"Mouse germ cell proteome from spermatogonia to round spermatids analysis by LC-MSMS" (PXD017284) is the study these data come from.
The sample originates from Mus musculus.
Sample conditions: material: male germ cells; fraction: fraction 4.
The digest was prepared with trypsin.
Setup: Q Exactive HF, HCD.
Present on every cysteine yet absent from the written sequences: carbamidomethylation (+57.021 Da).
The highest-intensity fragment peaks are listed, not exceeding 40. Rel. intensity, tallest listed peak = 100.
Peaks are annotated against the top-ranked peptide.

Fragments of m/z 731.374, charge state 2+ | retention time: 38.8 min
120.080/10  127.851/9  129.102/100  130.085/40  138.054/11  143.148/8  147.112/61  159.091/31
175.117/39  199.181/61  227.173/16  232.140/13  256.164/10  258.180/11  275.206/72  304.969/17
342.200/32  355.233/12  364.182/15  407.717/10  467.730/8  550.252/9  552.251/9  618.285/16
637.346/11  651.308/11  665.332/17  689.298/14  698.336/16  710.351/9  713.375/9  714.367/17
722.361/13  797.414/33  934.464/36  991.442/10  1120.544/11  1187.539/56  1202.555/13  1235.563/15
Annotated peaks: 129.102 [y_1-H2O], 130.085 [y_1-NH3], 147.112 [y_1], 159.091 [immonium W], 199.181 [a_2], 227.173 [b_2], 258.180 [y_2-NH3], 275.206 [y_2], 342.200 [b_3], 467.730 [y_8^2], 552.251 [y_9-NH3^2], 618.285 [y_10^2], 665.332 [b_5], 698.336 [y_6], 722.361 [parent-H2O^2], 797.414 [y_7], 934.464 [y_8], 1120.544 [y_9], 1187.539 [b_10], 1235.563 [y_10]
Top hit: ILDWHVANTDKK and a sodium ion in place of a proton (+21.982 Da), position not fixed by the fragments
Probability correct: 0.90
Protein's organism: Mus musculus
Observed mass: 1460.733 Da